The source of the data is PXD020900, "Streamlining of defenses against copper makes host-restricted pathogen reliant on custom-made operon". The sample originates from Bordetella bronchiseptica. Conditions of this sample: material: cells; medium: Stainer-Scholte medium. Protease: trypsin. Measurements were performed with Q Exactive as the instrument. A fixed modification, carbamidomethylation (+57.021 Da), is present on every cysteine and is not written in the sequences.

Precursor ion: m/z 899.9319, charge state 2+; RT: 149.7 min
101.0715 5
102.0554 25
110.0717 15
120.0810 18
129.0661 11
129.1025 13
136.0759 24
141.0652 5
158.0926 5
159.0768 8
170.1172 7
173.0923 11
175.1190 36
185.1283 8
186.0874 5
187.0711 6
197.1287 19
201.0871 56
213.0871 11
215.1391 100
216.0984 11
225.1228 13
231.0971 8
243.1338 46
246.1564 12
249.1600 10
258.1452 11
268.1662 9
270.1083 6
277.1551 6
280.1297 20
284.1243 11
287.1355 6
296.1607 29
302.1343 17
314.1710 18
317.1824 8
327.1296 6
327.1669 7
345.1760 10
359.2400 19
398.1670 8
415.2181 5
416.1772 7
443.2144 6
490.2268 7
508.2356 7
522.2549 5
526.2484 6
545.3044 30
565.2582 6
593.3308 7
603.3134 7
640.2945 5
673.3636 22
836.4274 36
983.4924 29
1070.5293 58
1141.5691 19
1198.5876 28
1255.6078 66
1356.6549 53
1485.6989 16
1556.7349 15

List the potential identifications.
EIAETGGASFYQGELAR [99%]

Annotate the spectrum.
175.1190 y1, 246.1564 y2, 359.2400 y3, 545.3044 y5, 673.3636 y6, 836.4274 y7, 983.4924 y8, 1070.5293 y9, 1141.5691 y10, 1198.5876 y11, 1255.6078 y12, 1356.6549 y13, 1485.6989 y14, 1556.7349 y15, 243.1338 b2, 314.1710 b3, 443.2144 b4, 158.0926 y1-NH3, 225.1228 b2-H2O, 296.1607 b3-H2O, 526.2484 b5-H2O, 640.2945 b7-H2O, 102.0554 a1, 215.1391 a2, 415.2181 a4, 129.0661 int GA, 141.0652 int TG-H2O, 159.0768 int TG, 173.0923 int AE-CO, 185.1283 int IA, 186.0874 int QG, 187.0711 int GE, 201.0871 int AE, 213.0871 int ET-H2O, 216.0984 int TGG, 231.0971 int ET, 284.1243 int AET-H2O, 287.1355 int TGGA, 302.1343 int AET, 101.0715 Imm-Q, 120.0810 Imm-F, 136.0759 Imm-Y